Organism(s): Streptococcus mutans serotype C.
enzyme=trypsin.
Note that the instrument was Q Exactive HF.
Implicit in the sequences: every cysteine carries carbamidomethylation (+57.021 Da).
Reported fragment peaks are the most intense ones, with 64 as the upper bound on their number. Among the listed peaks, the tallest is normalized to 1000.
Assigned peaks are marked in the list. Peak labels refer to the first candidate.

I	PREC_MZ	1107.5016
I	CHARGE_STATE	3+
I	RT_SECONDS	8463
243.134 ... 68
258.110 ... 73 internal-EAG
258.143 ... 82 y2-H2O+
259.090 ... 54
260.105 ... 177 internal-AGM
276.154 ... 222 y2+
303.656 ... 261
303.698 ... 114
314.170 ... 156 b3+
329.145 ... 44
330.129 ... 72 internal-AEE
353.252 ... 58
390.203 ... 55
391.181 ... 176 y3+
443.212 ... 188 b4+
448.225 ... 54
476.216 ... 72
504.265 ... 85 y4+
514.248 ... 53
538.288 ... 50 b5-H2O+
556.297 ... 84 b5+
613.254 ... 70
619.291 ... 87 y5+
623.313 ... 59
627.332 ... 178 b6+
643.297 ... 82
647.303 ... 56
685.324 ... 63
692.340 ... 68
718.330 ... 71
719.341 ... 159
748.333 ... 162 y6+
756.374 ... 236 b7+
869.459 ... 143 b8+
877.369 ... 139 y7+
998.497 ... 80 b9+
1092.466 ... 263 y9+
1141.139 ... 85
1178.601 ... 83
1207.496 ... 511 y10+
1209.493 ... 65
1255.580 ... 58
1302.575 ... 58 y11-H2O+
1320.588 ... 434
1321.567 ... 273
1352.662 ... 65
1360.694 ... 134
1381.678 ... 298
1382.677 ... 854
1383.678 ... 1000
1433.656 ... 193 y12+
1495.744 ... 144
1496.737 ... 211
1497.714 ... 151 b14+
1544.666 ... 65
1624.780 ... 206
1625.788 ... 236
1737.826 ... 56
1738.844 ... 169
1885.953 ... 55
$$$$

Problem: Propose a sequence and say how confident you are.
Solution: LAEELAELEQNEAGMMQLLDSQEEDLDEK 99%

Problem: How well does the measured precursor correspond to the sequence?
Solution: Compared with the calculated m/z (1107.5059), the error amounts to -3.9 ppm.

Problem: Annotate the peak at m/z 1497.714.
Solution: That's b14+ at m/z 1497.714, in other words the first 14 residues (LAEELAELEQNEAG), charge 1+.

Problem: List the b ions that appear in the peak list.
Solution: b3, b4, b5, b6, b7, b8, b9 and b14.

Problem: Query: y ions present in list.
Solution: y2, y3, y4, y5, y6, y7, y9, y10 and y12.